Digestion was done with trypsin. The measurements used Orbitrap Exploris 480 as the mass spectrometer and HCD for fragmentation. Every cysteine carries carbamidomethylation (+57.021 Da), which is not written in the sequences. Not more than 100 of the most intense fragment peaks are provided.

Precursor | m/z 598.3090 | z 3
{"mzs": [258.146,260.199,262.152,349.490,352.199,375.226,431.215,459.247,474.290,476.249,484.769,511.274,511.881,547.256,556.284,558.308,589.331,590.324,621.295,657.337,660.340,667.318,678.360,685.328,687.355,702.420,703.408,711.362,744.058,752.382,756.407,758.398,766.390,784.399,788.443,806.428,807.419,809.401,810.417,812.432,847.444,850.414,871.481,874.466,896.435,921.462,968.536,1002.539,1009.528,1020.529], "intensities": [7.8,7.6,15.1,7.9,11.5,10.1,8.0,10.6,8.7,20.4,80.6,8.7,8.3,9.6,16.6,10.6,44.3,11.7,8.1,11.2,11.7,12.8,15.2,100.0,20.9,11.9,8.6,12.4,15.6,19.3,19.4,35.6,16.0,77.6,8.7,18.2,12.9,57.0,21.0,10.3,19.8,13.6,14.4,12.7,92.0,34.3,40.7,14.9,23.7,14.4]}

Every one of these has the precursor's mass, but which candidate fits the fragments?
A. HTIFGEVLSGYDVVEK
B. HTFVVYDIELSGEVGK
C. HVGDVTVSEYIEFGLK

A = HTIFGEVLSGYDVVEK. How many b and y ions does each candidate match? 10 for A, 0 for B and 1 for C.

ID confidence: almost certain, 99%
Annotation: 685.328 [b6], 896.435 [y8], 784.399 [b7], 809.401 [y7], 1009.528 [y9], 756.407 [a7], 752.382 [y6], 556.284 [b5], 766.390 [b7-H2O], 667.318 [b6-H2O], 352.199 [b3], 657.337 [a6], 375.226 [y3], 474.290 [y4], 258.146 [y2-H2O]